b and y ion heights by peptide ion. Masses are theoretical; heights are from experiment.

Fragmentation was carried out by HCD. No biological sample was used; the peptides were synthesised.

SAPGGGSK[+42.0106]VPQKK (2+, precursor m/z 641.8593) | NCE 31
147.113 2 y1+
159.076 2 b2+
275.208 2 y2+
485.788 3 y9++
500.319 16 y4+
514.298 2 y10++
562.825 100 y11++
598.343 3 y12++
599.388 2 y5+
769.493 1 y6+
783.400 2 b9+
856.525 1 y7+
913.547 2 y8+
970.568 4 y9+
1027.589 7 y10+
1124.642 4 y11+

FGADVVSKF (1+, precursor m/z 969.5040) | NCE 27
276.134 6 b3+
294.181 15 y2+
381.213 33 y3+
391.161 50 b4+
480.282 37 y4+
490.230 100 b5+
579.350 16 y5+
589.298 51 b6+
676.330 25 b7+
694.377 6 y6+
804.425 32 b8+
822.436 8 y8+

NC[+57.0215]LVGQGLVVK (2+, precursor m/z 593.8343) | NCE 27
147.113 10 y1+
246.181 10 y2+
275.081 100 b2+
345.250 9 y3+
388.165 80 b3+
458.334 2 y4+
487.233 16 b4+
515.355 12 y5+
536.813 8 y10++
544.255 1 b5+
643.414 7 y6+
672.313 1 b6+
700.435 99 y7+
729.335 1 b7+
799.504 80 y8+
842.419 1 b8+
912.588 53 y9+
941.487 2 b9+

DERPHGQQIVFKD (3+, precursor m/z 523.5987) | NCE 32
134.045 6 y1+
245.077 3 b2+
262.140 30 y2+
318.148 12 b5++
346.659 7 b6++
401.178 6 b3+
409.208 12 y3+
410.688 22 b7++
474.718 100 b8++
498.231 2 b4+
508.277 6 y4+
531.260 57 b9++
580.794 22 b10++
621.361 2 y5+
635.290 6 b5+
654.328 4 b11++
692.311 2 b6+
749.419 2 y6+
820.370 4 b7+
948.428 2 b8+

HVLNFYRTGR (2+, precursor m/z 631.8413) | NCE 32
175.119 26 y1+
232.140 5 y2+
237.135 100 b2+
333.188 10 y3+
350.219 9 b3+
457.236 5 y7++
464.262 8 b4+
489.289 4 y4+
513.778 29 y8++
563.312 27 y9++
611.330 11 b5+
652.353 7 y5+
799.421 6 y6+
913.464 20 y7+
930.494 5 b7+
1026.548 49 y8+
1088.564 9 b9+
1125.616 10 y9+

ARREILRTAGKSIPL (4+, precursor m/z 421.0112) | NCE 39
132.102 3 y1+
192.627 7 b3++
228.146 4 b2+
229.155 100 y2+
257.148 8 b4++
299.191 3 b7+++
313.690 3 b5++
370.232 3 b6++
375.560 2 b10+++
384.247 10 b3+
418.258 36 b11+++
429.271 3 y4+
433.266 3 y12+++
447.269 13 b12+++
448.283 2 b7++
484.963 2 b13+++
485.300 3 y13+++
528.332 1 y10++
534.325 5 b9++
562.836 33 b10++
614.387 2 y6+
626.883 25 b11++
649.396 1 y12++
670.399 2 b12++
739.457 2 b6+

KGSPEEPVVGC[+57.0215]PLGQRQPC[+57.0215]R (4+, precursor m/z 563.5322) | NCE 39
175.119 51 y1+
186.124 5 b2+
273.156 9 b3+
314.650 3 b6++
335.150 2 y2+
358.685 2 y5++
363.177 4 b7++
370.208 5 b4+
371.198 2 y9+++
432.202 11 y3+
451.225 10 y7++
499.251 20 b5+
507.767 9 y8++
556.293 69 y9++
560.261 9 y4+
619.298 3 b12++
628.294 94 b6+
636.308 17 y10++
664.819 100 y11++
708.342 11 y19+++
714.353 97 y12++
716.362 5 y5+
725.346 8 b7+
763.888 25 y13++
812.414 13 y14++
824.415 33 b8+

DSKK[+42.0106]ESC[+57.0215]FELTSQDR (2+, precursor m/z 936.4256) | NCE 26
175.119 31 y1+
501.267 43 b4+
505.237 41 y4+
606.284 44 y5+
630.309 48 b5+
717.341 13 b6+
719.368 29 y6+
835.396 93 y13++
848.411 31 y7+
878.912 100 y14++
995.479 16 y8+
1153.483 12 b9+
1155.510 36 y9+
1242.542 92 y10+
1266.567 15 b10+
1371.584 82 y11+
1541.690 72 y12+

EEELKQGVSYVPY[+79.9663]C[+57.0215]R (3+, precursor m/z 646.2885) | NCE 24
259.092 2 b2+
338.120 38 y4++
387.654 15 y5++
500.751 1 b9++
582.283 7 b10++
631.817 4 b11++
675.232 100 y4+
718.823 3 y11++
774.300 9 y5+
839.887 2 y13++
913.463 2 b8+
937.364 1 y6+
1000.495 4 b9+
1024.396 6 y7+
1163.558 10 b10+
1262.626 3 b11+

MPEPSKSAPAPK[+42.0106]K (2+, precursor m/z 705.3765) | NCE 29
147.113 14 y1+
229.101 24 b2+
317.218 15 y2+
358.143 73 b3+
414.271 100 y3+
485.308 3 y4+
526.809 68 y10++
582.361 39 y5+
591.330 12 y11++
632.324 15 b12++
639.856 69 y12++
653.398 12 y6+
670.323 8 b6+
740.430 27 y7+
828.392 15 b8+
868.525 3 y8+
955.557 4 y9+
996.482 47 b10+
1052.610 88 y10+
1181.652 16 y11+
1263.640 4 b12+
1278.705 10 y12+

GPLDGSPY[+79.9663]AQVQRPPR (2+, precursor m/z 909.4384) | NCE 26
155.081 2 b2+
175.119 1 y1+
272.172 1 y2+
369.224 15 y3+
383.193 4 b4+
525.326 4 y4+
527.246 5 b6+
646.319 21 y10++
653.384 4 y5+
689.835 8 y11++
718.346 100 y12++
752.453 5 y6+
775.859 20 y13++
832.401 24 y14++
880.511 3 y7+
880.928 7 y15++
938.366 2 b9+
951.548 2 y8+
1066.424 2 b10+
1165.493 2 b11+
1194.578 2 y9+
1291.631 15 y10+
1293.551 1 b12+
1435.684 2 y12+
1449.652 7 b13+
1550.711 2 y13+
1643.758 1 b15+

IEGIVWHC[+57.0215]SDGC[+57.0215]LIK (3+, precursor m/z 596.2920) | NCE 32
147.113 43 y1+
243.134 88 b2+
260.197 26 y2+
300.155 59 b3+
373.281 8 y3+
413.239 2 b4+
476.715 1 y8++
533.312 3 y4+
545.244 82 y9++
590.333 32 y5+
638.284 57 y10++
687.818 43 y11++
705.360 9 y6+
744.360 7 y12++
764.340 2 b13++
772.871 100 y13++
792.392 27 y7+
837.392 57 y14++
952.423 70 y8+
1089.482 55 y9+
1275.561 28 y10+
1374.629 4 y11+
1414.588 4 b12+
1527.672 2 b13+

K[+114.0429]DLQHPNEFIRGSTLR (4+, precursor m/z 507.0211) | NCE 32
175.119 5 y1+
358.172 1 b2+
401.748 1 y7++
430.570 35 y11+++
471.256 1 b3+
475.283 6 y8++
476.257 11 y12+++
498.260 1 b11+++
518.943 2 y13+++
533.304 4 y5+
539.804 8 y9++
556.637 13 y14+++
594.980 37 y15+++
596.825 24 y10++
599.315 3 b4+
645.352 100 y11++
713.881 28 y12++
736.374 2 b5+
777.910 6 y13++
834.452 4 y14++
891.966 3 y15++